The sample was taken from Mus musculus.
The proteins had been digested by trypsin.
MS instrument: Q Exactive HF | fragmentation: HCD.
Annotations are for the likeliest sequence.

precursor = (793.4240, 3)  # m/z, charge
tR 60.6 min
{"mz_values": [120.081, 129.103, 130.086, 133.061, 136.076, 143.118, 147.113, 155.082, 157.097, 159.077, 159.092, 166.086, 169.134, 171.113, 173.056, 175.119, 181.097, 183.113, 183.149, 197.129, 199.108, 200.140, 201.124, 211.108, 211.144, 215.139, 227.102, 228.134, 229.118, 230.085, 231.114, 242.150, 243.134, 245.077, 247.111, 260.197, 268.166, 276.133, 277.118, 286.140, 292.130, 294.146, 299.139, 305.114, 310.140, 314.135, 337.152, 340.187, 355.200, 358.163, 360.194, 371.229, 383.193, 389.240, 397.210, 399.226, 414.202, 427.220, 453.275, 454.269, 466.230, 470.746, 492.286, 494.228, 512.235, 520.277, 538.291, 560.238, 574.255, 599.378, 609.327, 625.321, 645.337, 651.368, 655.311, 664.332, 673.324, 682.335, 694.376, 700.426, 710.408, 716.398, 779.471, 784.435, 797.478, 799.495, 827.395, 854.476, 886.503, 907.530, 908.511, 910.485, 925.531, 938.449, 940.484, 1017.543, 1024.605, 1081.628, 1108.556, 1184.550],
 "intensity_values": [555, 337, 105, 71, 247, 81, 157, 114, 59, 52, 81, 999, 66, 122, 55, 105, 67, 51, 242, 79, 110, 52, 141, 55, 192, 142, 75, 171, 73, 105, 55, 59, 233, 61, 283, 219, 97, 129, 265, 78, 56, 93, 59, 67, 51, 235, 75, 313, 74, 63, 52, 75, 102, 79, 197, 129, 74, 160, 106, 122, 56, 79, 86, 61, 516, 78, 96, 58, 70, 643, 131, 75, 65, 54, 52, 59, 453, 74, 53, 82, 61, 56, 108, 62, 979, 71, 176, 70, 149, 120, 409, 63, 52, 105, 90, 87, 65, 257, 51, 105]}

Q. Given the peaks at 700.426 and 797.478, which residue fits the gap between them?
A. A difference of 97.052 is observed; it matches proline (P), residue mass 97.053.

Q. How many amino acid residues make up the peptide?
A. It has 22 residues.

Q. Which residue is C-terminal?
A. Lysine, symbol K.

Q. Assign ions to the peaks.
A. y1 +K 147.113, y2 +L 260.197, y3 +E 389.240, y5 +PL 599.378, y6 +T 700.426, y7 +P 797.478, y8 +Q 925.531, y9 +V 1024.605, y10 +G 1081.628, b2 +VM[Oxidation] 247.111, b5 +PTD 560.238, b6 +L 673.324, b8 +PG 827.395, b9 +L 940.484, b11 +ED 1184.550, y1-H2O 129.103, y1-NH3 130.086, y3-H2O 371.229, y7-H2O 779.471, y8-H2O 907.530, y8-NH3 908.511, y8-H2O^2+ 454.269, b2-CH4SO 183.113, b6-CH4SO 609.327, b6-H2O 655.311, internal-LPG 268.166, internal-DLG 286.140, internal-PTD 314.135, internal-PLE 340.187, internal-LED 358.163, internal-DLPG 383.193, internal-PGLE 397.210, internal-PTDL 427.220, internal-PLEL 453.275, internal-PGLED 512.235, internal-PTPLE 538.291, internal-PGLEDL 625.321, internal-PTPLEL 651.368

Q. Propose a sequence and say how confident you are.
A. VM[Oxidation]PTDLPGLEDLGVQPTPLELK (99%)